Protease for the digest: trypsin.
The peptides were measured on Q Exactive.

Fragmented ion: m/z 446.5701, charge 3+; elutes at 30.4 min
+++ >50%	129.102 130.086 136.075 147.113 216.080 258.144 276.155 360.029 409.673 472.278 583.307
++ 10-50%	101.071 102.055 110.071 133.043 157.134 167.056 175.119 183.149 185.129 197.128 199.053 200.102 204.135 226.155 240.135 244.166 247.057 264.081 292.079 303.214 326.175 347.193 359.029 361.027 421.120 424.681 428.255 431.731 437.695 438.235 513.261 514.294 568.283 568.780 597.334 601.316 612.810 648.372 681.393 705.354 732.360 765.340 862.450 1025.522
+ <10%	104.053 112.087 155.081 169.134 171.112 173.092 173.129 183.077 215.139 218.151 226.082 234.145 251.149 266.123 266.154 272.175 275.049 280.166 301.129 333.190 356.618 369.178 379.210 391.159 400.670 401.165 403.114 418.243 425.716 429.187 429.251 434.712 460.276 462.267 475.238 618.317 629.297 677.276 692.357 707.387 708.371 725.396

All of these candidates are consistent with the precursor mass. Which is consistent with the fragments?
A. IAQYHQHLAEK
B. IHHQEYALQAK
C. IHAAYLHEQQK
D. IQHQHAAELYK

A, that is, IAQYHQHLAEK.

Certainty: almost certain
Fragment matches:
101.071: immonium Q
102.055: immonium E
110.071: immonium H
129.102: y1-H2O
130.086: y1-NH3
136.075: immonium Y
147.113: y1
157.134: a2
185.129: b2
258.144: y2-H2O
276.155: y2
347.193: y3
379.210: int(QHL)
429.187: int(QYH)
431.731: y7++
460.276: y4
513.261: y8++
568.283: y9-H2O++
568.780: y9-NH3++
597.334: y5
612.810: y10++
707.387: y6-H2O
708.371: y6-NH3
725.396: y6
862.450: y7
1025.522: y8
Probable co-eluting peptide: C(cam)MEPVEK, 2+, precursor 446.70. Ions: b2 292.079, b3 421.120, y4 472.278, y5 601.316, y6 732.360